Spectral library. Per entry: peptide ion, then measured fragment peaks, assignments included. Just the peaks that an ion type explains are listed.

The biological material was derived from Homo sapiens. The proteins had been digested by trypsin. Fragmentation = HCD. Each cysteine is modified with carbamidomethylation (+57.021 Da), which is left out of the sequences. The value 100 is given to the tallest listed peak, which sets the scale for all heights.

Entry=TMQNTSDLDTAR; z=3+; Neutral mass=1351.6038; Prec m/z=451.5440
101.072 -> I=19 = imm(Q)
104.054 -> I=10 = imm(M)
158.094 -> I=8 = y1-NH3
171.077 -> I=7 = int(TS-H2O)
175.120 -> I=35 = y1
189.088 -> I=6 = int(TS)
201.125 -> I=21 = int(DL-CO)
203.068 -> I=5 = int(SD)
205.102 -> I=32 = a2
216.099 -> I=6 = int(NT)
229.119 -> I=11 = int(DL)
229.131 -> I=6 = y2-NH3
233.097 -> I=15 = b2
243.111 -> I=13 = int(QN)
246.158 -> I=15 = y2
347.206 -> I=65 = y3
361.156 -> I=12 = b3
444.223 -> I=9 = y4-H2O
462.234 -> I=100 = y4
475.200 -> I=11 = b4
558.240 -> I=6 = b5-H2O
575.319 -> I=40 = y5
576.248 -> I=7 = b5
672.332 -> I=5 = y6-H2O
690.346 -> I=51 = y6
777.380 -> I=13 = y7
778.308 -> I=5 = b7
END
Certainty: 0.99

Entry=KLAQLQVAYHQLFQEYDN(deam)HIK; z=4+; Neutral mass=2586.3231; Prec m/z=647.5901
110.072 -> I=51 = imm(H)
120.082 -> I=87 = imm(F)
129.103 -> I=61 = y1-H2O
130.087 -> I=17 = y1-NH3
136.076 -> I=82 = imm(Y)
147.113 -> I=22 = y1
200.104 -> I=10 = int(AQ)
223.156 -> I=19 = int(HI-CO)
225.099 -> I=24 = int(N(deam)H-CO)
242.151 -> I=24 = int(QL)
251.151 -> I=44 = int(HI)
253.094 -> I=7 = int(N(deam)H)
260.198 -> I=21 = y2
266.125 -> I=24 = int(HQ)
276.137 -> I=9 = int(FQ)
301.131 -> I=9 = int(YH)
313.189 -> I=29 = int(LAQ)
313.224 -> I=9 = b3
366.179 -> I=10 = int(N(deam)HI)
368.122 -> I=26 = int(DN(deam)H)
397.258 -> I=83 = y3
424.260 -> I=35 = b4-NH3
441.283 -> I=21 = b4
494.273 -> I=23 = y4-H2O
500.225 -> I=10 = int(AYHQ)
512.286 -> I=68 = y4
554.366 -> I=18 = b5
576.826 -> I=18 = b10²⁺
609.302 -> I=18 = y5-H2O
627.311 -> I=41 = y5
632.348 -> I=19 = b11-NH3²⁺
640.861 -> I=100 = b11²⁺
665.406 -> I=9 = b6-NH3
682.427 -> I=25 = b6
697.407 -> I=44 = b12²⁺
770.935 -> I=25 = b13²⁺
772.371 -> I=19 = y6-H2O
781.501 -> I=18 = b7
790.378 -> I=45 = y6
834.972 -> I=9 = b14²⁺
835.471 -> I=16 = b14²⁺ 13C
901.404 -> I=24 = y7-H2O
919.420 -> I=20 = y7
1015.604 -> I=21 = b9
1152.651 -> I=23 = b10
END
Certainty: 0.99

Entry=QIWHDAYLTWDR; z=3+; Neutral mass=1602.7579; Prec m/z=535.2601
110.072 -> I=15 = imm(H)
136.076 -> I=71 = imm(Y)
158.093 -> I=7 = y1-NH3
159.092 -> I=23 = imm(W)
175.119 -> I=69 = y1
214.155 -> I=10 = a2
224.139 -> I=10 = b2-H2O
253.093 -> I=13 = int(HD)
273.119 -> I=11 = y2-NH3
274.143 -> I=16 = b4-H2O²⁺
288.134 -> I=8 = int(TW)
290.146 -> I=18 = y2
296.153 -> I=4 = int(WH-CO)
324.147 -> I=13 = int(WH)
331.656 -> I=75 = b5-H2O²⁺
367.175 -> I=31 = b6-H2O²⁺
410.218 -> I=6 = b3-H2O
439.172 -> I=12 = int(WHD)
459.200 -> I=9 = y3-NH3
476.226 -> I=50 = y3
510.210 -> I=5 = int(WHDA)
547.277 -> I=6 = b4-H2O
548.264 -> I=8 = b4-NH3
559.262 -> I=4 = y4-H2O
560.250 -> I=5 = y4-NH3
577.273 -> I=100 = y4
662.306 -> I=11 = b5-H2O
663.291 -> I=40 = b5-NH3
672.348 -> I=11 = y5-H2O
690.357 -> I=35 = y5
733.342 -> I=14 = b6-H2O
734.328 -> I=38 = b6-NH3
751.353 -> I=7 = b6
853.421 -> I=14 = y6
896.406 -> I=7 = b7-H2O
897.393 -> I=14 = b7-NH3
914.415 -> I=6 = b7
924.458 -> I=8 = y7
1039.483 -> I=7 = y8
END
Certainty: 0.99

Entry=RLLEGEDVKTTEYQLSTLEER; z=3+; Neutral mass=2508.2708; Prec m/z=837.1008
175.119 -> I=50 = y1
199.180 -> I=12 = int(LL-CO)
201.123 -> I=8 = int(LS)
227.174 -> I=7 = int(LL)
231.099 -> I=8 = int(TE)
242.150 -> I=10 = int(QL)
304.161 -> I=12 = y2
562.311 -> I=7 = b10-H2O²⁺
647.338 -> I=9 = y5
734.372 -> I=54 = y6
735.366 -> I=12 = y12²⁺
813.411 -> I=100 = b7
831.435 -> I=9 = p-NH3³⁺
847.458 -> I=48 = y7
912.483 -> I=53 = b8
975.507 -> I=32 = y8
1138.580 -> I=40 = y9
1267.625 -> I=21 = y10
1469.712 -> I=29 = y12
END
Certainty: 0.99